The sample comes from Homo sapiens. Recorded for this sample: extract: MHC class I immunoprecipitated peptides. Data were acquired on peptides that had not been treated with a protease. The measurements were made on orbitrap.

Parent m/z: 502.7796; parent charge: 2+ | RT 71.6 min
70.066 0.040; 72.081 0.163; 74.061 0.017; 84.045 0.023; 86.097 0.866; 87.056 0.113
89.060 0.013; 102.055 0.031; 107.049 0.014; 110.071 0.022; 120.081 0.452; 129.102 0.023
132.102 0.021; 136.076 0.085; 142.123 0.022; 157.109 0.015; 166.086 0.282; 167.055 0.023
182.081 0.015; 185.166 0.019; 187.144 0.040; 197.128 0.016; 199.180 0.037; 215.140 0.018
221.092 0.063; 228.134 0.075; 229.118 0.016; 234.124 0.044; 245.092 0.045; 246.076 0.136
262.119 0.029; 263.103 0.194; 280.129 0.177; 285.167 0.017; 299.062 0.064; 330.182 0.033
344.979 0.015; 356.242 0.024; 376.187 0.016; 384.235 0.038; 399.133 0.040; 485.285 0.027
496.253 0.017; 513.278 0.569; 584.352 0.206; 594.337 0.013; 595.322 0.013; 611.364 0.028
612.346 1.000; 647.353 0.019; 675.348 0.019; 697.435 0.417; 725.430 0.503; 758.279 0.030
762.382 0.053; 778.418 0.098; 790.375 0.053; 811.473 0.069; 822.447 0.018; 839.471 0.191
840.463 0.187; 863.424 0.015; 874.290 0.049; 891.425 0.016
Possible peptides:
#1 RQVEVINF	99%
Theoretical neutral mass: 1003.5451 Da | Mass error: -0.4 ppm | Bonds covered: 6 of 7 | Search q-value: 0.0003 | Protein match: Ran GTPase-activating protein 1 (RANGAP1, P46060) | Location: 264-271 | Organism: Homo sapiens | Residues whose order the peaks leave open: R1-Q2
Annotated peaks: immonium V (72.081), immonium E-H2O (84.045), immonium L/I (86.097), immonium N (87.056), immonium E (102.055), immonium F (120.081), y1 (166.086), internal-QV (228.134), internal-VE (229.118), y2-H2O (262.119), y2-NH3 (263.103), y2 (280.129), b2 (285.167), a3 (356.242), y3-NH3 (376.187), b3 (384.235), a4 (485.285), b4-NH3 (496.253), b4 (513.278), a5 (584.352), b5-H2O (594.337), b5-NH3 (595.322), b5 (612.346), a6 (697.435), b6 (725.430), a7 (811.473), b7-NH3 (822.447), b7 (839.471)